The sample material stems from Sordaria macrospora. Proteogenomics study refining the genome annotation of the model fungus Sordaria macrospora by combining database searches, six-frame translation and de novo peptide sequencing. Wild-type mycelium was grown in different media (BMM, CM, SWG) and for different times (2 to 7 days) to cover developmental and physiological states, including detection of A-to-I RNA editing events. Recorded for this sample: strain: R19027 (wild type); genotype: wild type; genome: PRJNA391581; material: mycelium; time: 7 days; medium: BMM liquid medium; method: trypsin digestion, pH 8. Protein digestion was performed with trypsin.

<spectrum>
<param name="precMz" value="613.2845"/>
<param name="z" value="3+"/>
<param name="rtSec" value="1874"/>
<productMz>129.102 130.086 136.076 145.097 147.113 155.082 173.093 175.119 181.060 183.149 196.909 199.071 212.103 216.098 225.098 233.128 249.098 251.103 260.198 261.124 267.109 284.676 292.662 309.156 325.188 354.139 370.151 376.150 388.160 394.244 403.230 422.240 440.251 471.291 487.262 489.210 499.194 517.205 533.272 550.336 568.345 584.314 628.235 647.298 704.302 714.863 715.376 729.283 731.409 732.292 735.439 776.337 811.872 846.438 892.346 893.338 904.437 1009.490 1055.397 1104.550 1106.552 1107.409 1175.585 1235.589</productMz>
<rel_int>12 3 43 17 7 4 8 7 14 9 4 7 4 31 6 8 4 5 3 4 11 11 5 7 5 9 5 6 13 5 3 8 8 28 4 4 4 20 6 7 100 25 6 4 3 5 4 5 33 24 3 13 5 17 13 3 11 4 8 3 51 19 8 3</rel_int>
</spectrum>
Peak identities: 129.10 y1-H2O, 130.09 y1-NH3, 136.08 imm Y, 147.11 y1, 199.07 b2-NH3, 212.10 int(PN), 216.10 b2, 225.10 int(SH), 233.13 int(PY-CO), 249.10 int(HE-H2O), 251.10 int(YS), 260.20 y2, 261.12 int(PY), 267.11 int(HE), 284.68 y5(2+), 309.16 int(PPN), 325.19 int(PNI), 354.14 int(SHE), 370.15 int(YSH-H2O), 376.15 int(PYD), 388.16 int(YSH), 422.24 int(PPNI), 471.29 y4, 517.21 int(YSHE), 568.35 y5, 704.30 a6, 731.41 y6, 732.29 b6, 811.87 y13(2+), 846.44 y7, 1009.49 y8, 1106.55 y9, 1235.59 y10
Best candidate: SQYSHEPYDYPPNIK
ID confidence: very high
Next best: none in contention
Modified residues: none | Elemental formula: C84H116N20O27 | Monoisotopic mass: 1836.8319 Da | Precursor error: -0.1 ppm | Bond coverage: 10 of 14 | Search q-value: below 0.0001 | Protein match: BAR domain-containing protein (SMACR_12585, A0A8S9A0N5) | Residues: 68-82 | Species: Sordaria macrospora | Neutral mass: 1836.832 Da